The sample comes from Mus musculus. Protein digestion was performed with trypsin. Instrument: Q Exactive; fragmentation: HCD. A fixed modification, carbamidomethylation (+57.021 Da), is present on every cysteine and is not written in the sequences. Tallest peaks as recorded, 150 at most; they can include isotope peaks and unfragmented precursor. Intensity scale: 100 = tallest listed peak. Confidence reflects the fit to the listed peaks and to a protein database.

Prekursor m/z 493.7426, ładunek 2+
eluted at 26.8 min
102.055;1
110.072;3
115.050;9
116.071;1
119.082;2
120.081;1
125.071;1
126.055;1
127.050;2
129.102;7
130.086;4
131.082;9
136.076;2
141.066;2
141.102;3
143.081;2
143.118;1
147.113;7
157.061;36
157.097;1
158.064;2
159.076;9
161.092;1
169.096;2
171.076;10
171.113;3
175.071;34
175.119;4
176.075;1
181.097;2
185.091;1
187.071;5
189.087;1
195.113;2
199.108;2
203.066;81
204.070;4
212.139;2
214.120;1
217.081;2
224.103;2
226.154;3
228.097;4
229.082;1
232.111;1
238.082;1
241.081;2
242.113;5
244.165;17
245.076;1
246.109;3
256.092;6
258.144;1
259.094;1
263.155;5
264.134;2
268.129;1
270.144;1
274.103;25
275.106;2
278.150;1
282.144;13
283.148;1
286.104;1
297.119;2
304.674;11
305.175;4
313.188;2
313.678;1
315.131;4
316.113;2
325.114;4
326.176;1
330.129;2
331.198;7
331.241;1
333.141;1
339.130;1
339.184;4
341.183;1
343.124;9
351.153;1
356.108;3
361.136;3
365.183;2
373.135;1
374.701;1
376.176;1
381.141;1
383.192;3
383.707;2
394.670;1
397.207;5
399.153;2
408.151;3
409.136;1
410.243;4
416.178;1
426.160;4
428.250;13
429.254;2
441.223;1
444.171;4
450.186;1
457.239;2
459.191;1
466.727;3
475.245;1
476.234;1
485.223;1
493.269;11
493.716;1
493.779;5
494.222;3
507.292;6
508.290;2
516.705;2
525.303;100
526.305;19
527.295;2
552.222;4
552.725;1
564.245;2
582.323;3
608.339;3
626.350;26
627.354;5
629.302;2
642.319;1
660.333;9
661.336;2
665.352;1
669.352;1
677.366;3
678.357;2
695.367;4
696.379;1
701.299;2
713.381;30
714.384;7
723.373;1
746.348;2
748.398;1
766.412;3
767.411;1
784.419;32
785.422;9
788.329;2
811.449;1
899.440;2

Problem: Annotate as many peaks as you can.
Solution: 147.11 -> y1 | 244.17 -> y2 | 331.20 -> y3 | 428.25 -> y4 | 525.30 -> y5 | 263.16 -> y5 2+ | 626.35 -> y6 | 313.68 -> y6 2+ | 713.38 -> y7 | 784.42 -> y8 | 899.44 -> y9 | 203.07 -> b2 | 274.10 -> b3 | 361.14 -> b4 | 129.10 -> y1-H2O | 130.09 -> y1-NH3 | 226.15 -> y2-H2O | 313.19 -> y3-H2O | 410.24 -> y4-H2O | 507.29 -> y5-H2O | 608.34 -> y6-H2O | 304.67 -> y6-H2O 2+ | 695.37 -> y7-H2O | 766.41 -> y8-H2O | 383.71 -> y8-H2O 2+ | 441.22 -> y9-H2O 2+ | 256.09 -> b3-H2O | 343.12 -> b4-H2O | 444.17 -> b5-H2O | 175.07 -> a2 | 246.11 -> a3 | 333.14 -> a4 | 131.08 -> AS-CO internal | 141.07 -> AS-H2O internal | 157.10 -> PS-CO internal | 159.08 -> AS internal | 161.09 -> ST-CO internal | 171.08 -> ST-H2O internal | 171.11 -> TP-CO internal | 181.10 -> TP-H2O internal | 185.09 -> PS internal | 187.07 -> DA internal | 189.09 -> ST internal | 195.11 -> PP internal | 199.11 -> TP internal | 264.13 -> PPS-H2O internal | 282.14 -> PPS internal | 383.19 -> STPP internal | 176.08 -> a2 M+1 | 204.07 -> b2 M+1 | 275.11 -> b3 M+1 | 283.15 -> PPS internal M+1 | 305.18 -> y6-H2O 2+ M+1 | 429.25 -> y4 M+1 | 526.31 -> y5 M+1 | 627.35 -> y6 M+1 | 714.38 -> y7 M+1 | 767.41 -> y8-H2O M+1 | 785.42 -> y8 M+1

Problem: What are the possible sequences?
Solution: {"SDASTPPSPK": "99%"}

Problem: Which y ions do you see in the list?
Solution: y1, y2, y3, y4, y5, y6, y7, y8 and y9.

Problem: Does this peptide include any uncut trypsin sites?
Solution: None.

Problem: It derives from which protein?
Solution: Calnexin (Canx, P35564), residues 49 to 58.

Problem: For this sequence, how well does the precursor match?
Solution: The calculated m/z is 493.7431, so the error is -1.0 ppm.